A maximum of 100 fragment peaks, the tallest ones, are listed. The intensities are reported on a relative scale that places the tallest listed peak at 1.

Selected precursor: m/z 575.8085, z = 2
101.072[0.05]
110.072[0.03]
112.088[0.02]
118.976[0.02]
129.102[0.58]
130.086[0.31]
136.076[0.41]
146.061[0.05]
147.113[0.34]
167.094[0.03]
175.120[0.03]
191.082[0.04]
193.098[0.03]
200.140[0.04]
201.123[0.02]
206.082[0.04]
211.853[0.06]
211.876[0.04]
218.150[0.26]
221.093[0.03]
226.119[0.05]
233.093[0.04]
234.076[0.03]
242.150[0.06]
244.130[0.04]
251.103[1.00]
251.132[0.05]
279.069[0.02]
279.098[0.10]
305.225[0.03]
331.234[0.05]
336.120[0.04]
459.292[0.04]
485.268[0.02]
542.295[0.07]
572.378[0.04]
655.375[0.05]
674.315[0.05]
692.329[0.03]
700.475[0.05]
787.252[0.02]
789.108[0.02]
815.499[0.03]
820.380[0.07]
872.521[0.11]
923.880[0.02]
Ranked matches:
* DYGDKLQIAK (confidence 0.99)
Modified residues: none
Elemental formula: C51H83N13O17
Mass error: -0.5 ppm
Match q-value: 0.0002
Taxon: Cupriavidus necator
Precursor neutral mass: 1149.602 Da
Order taken from the database: D1-Y2
Matched peaks: 101.072 = imm(Q); 129.102 = y1-H2O; 130.086 = y1-NH3; 136.076 = imm(Y); 147.113 = y1; 193.098 = int YG-CO; 200.140 = y2-H2O; 201.123 = y2-NH3; 218.150 = y2; 221.093 = int YG; 242.150 = int LQ; 244.130 = int DK; 251.103 = a2; 279.098 = b2; 331.234 = y3; 336.120 = b3; 459.292 = y4; 485.268 = int DKLQ; 572.378 = y5; 674.315 = b6-H2O; 692.329 = b6; 700.475 = y6; 815.499 = y7; 820.380 = b7; 872.521 = y8

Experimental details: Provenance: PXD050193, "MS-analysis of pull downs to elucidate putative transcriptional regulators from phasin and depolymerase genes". Biological source: Cupriavidus necator H16. The sample: strain: Re2058/pCB113 (derived from H16); material: promoter pull-down eluate from crude protein extract; medium: mineral salts medium with canola oil and urea; treatment: promoter DNA pull-down. Protease for the digest: trypsin. Instrument | Q Exactive HF. The peak lists were processed by MaxQuant, which moves fragments of known charge to their 1+ m/z.